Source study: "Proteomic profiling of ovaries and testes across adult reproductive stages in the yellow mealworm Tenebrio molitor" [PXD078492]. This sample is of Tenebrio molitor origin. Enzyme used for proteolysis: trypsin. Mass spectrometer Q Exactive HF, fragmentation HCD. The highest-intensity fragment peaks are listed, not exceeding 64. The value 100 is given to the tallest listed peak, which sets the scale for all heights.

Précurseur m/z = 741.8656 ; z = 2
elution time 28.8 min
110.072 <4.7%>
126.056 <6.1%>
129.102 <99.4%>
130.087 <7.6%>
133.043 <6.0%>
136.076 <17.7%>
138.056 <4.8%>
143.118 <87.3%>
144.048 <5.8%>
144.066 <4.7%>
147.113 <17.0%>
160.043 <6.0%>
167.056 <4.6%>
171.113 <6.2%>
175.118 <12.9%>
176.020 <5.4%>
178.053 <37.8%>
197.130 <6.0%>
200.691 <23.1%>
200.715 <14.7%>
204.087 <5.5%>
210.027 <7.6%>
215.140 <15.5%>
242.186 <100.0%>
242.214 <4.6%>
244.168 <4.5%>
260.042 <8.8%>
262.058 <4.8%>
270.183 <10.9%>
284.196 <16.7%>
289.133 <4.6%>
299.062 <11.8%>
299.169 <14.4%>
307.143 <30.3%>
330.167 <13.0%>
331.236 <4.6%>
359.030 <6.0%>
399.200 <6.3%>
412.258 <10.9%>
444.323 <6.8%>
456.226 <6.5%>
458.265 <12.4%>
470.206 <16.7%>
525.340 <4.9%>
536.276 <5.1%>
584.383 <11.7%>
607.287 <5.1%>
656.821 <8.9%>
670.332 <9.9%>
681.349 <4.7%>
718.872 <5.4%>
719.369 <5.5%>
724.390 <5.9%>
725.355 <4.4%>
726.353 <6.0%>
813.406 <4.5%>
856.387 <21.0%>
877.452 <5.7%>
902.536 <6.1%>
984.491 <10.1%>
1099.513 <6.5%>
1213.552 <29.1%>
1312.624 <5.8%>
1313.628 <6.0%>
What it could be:
#1 [+57.0215]-LVNDKGETVYC[+57.0215]K: 85%
Modified residues: carbamidomethylation on the N-terminus and carbamidomethylation on C11
Monoisotopic mass: 1481.7184 Da
Cleavages seen: 9 of 11
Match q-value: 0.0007
Stretches of unproven order: G6-E7, T8-V9
Peak assignments: y_1-H2O 129.102, y_1-NH3 130.087, imm(C(cam)) 133.043, imm(Y) 136.076, a_1 143.118, y_1 147.113, b_1 171.113, a_2 242.186, b_2 270.183, y_2-H2O 289.133, y_2 307.143, internal ETV 330.167, y_3 470.206, y_10^2+ 607.287, y_11^2+ 656.821, y_5 670.332, b_7 813.406, y_7 856.387, y_8 984.491, y_9 1099.513, y_10 1213.552, y_11 1312.624, y_11 isotope 1313.628